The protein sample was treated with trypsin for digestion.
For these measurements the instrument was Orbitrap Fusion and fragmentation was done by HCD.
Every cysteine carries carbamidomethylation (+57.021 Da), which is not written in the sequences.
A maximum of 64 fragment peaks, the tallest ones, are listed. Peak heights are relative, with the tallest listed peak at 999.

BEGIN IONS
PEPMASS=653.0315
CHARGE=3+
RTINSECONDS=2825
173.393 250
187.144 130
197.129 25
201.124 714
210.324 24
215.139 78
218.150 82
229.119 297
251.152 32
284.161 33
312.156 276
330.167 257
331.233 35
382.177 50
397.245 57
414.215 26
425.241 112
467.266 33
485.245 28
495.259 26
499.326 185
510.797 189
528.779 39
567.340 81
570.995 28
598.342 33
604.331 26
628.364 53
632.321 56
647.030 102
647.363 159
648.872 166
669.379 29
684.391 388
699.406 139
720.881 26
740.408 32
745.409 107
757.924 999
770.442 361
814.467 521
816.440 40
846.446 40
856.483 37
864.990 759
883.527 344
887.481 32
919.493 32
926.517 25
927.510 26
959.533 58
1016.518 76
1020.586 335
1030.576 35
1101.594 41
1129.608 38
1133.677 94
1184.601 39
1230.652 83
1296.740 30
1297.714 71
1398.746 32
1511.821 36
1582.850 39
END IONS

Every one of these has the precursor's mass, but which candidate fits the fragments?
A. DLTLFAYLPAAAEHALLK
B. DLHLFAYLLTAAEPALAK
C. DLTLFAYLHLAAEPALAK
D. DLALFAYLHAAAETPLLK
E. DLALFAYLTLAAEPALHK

C fits best.

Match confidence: firm, 99%
What each peak is: 187.14 (internal LT-CO); 197.13 (internal LT-H2O); 201.12 (a2); 215.14 (internal LT); 218.15 (y2); 229.12 (b2); 251.15 (internal LH); 312.16 (b3-H2O); 330.17 (b3); 331.23 (y3); 382.18 (internal FAY); 414.22 (internal YLH); 425.24 (b4-H2O); 495.26 (internal LFAY); 499.33 (y5); 510.80 (y10++); 528.78 (b9-H2O++); 567.34 (y11++); 628.36 (y6); 647.03 (precursor-H2O+++); 647.36 (precursor-NH3+++); 648.87 (y12++); 684.39 (y13++); 699.41 (y7); 720.88 (b13-H2O++); 757.92 (y14++); 770.44 (y8); 814.47 (y15++); 856.48 (y16-NH3++); 864.99 (y16++); 883.53 (y9); 919.49 (b8-H2O); 1020.59 (y10); 1133.68 (y11); 1296.74 (y12)